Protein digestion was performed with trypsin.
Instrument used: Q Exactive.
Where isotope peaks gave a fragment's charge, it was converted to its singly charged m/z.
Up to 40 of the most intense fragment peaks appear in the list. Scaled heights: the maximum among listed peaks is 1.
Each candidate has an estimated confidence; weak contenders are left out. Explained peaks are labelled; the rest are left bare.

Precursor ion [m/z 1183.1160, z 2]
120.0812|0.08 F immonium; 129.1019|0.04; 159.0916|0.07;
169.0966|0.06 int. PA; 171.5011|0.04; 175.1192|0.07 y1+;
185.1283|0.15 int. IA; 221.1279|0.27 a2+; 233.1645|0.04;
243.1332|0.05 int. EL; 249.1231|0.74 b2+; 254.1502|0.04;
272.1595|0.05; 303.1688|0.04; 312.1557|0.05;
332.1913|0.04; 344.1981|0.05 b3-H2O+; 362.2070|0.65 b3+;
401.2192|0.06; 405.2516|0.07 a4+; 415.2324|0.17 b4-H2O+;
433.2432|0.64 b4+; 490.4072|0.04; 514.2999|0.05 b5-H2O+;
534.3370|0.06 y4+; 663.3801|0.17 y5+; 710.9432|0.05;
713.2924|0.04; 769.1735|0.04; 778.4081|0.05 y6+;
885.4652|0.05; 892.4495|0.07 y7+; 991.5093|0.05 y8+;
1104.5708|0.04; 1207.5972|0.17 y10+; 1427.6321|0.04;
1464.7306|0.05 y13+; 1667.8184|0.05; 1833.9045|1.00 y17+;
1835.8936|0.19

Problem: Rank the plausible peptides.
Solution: {"TFIAVPASNSGLCIVNDELFVR": "99%"}